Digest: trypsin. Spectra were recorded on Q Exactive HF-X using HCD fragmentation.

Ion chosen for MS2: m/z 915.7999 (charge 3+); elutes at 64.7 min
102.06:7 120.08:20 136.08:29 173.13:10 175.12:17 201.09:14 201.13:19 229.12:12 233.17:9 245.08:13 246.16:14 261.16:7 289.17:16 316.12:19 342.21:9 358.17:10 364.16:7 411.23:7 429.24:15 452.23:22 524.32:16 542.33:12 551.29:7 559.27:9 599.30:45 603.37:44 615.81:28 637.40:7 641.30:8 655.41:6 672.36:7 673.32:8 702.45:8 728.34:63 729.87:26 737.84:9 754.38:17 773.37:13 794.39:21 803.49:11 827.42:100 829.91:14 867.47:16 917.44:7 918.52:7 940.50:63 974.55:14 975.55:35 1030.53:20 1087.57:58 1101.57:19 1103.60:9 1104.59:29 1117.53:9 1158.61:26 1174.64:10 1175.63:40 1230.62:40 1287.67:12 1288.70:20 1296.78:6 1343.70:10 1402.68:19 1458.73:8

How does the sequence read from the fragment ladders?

Precursor m/z 915.7999, charge 3+, neutral mass 2744.378 Da.

Starting from water plus a proton (19.018), the y series reads from the C-terminus:
y1 175.12: +156.10 = R
y2 289.17: +114.05 = N
y3 452.23: +163.06 = Y
y4 599.30: +147.07 = F
y5 728.34: +129.04 = E
y6 827.42: +99.08 = V
y7 940.50: +113.08 = L/I
y8 1087.57: +147.07 = F
y9 1158.61: +71.04 = A
y11 1402.68: +244.07 = possibly D + E, or M(+15.99) + P
Step from the final y ion to the whole peptide (MH+): 1342.71 = a stretch of undetermined residues

b series from the N-terminal end, starting value H+ (1.007):
b 754.38: +753.37 = a stretch of undetermined residues
b 867.47: +113.09 = L/I
b 1030.53: +163.06 = Y
b 1101.57: +71.04 = A
b 1230.62: +129.05 = E
b 1343.70: +113.08 = L/I
b 1458.73: +115.03 = D

Given the precursor mass, the b ion at 1458.73 and the y ion at 1158.61 break bonds that are 129.05 apart: E

These singly charged ions give only part of the sequence: {753.37}LYAELDEAFLVEFYNR. Any L could be I.

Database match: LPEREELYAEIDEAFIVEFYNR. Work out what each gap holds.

LPEREE accounts for the 753.37 gap (calc. 753.366).
Its calculated mass is 2744.333 Da, and the precursor gives 2744.378.

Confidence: almost certain
Explained peaks: 827.42 (y6+), 728.34 (y5+), 940.50 (y7+), 1087.57 (y8+), 599.30 (y4+), 1230.62 (b10+), 136.08 (imm Y), 615.81 (b10++), 1158.61 (y9+), 729.87 (b12++), 452.23 (y3+), 794.39 (b13++), 1030.53 (b8+), 120.08 (imm F), 1402.68 (y11+), 201.13 (ID-CO internal), 316.12 (DEA internal), 1101.57 (b9+), 754.38 (b6+), 175.12 (y1+), 867.47 (b7+), 289.17 (y2+), 201.09 (AE internal), 829.91 (b14++), 245.08 (DE internal), 229.12 (ID internal), 358.17 (EID internal), 1343.70 (b11+), 233.17 (FI-CO internal), 342.21 (IVE internal), 641.30 (PEREE internal), 1458.73 (b12+), 102.06 (imm E), 364.16 (YAE internal), 551.29 (b9++), 672.36 (b11++), 261.16 (FI internal)